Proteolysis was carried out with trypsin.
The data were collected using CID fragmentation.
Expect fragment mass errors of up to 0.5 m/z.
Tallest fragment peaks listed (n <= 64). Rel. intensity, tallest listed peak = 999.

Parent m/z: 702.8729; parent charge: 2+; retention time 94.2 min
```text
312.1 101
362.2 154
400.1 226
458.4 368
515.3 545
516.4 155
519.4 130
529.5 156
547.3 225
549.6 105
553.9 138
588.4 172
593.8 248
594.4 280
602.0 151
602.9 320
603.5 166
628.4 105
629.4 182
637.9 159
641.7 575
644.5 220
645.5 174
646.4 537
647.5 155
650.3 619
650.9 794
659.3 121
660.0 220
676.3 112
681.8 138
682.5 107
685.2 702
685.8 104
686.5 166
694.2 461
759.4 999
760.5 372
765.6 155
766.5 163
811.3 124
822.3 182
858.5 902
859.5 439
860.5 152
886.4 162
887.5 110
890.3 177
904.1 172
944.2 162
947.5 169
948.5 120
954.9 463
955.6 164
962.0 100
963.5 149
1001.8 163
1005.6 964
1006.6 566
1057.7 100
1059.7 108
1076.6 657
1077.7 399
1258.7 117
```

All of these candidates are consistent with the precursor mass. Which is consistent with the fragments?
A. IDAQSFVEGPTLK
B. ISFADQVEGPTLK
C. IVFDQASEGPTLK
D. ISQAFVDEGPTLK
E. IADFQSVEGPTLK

Which one? D, ISQAFVDEGPTLK.

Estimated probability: 99%
Fragment annotation: y7 at 759.4, y9 at 1005.6, y8 at 858.5, y10 at 1076.6, y9 13C at 1006.6, y5 at 515.3, b6 or y12^2+ at 646.4, precursor-H2O^2+ at 694.2, y8 13C at 859.5, y10 13C at 1077.7, y7 13C at 760.5, y4 at 458.4, y11^2+ at 602.9, b4 at 400.1, b5 at 547.3, y6 at 644.5, b6-NH3 at 629.4, b8 at 890.3, b9 at 947.5, y5 13C at 516.4, a5 at 519.4, b9 13C at 948.5, b12 at 1258.7, b6-H2O at 628.4, b3-NH3 at 312.1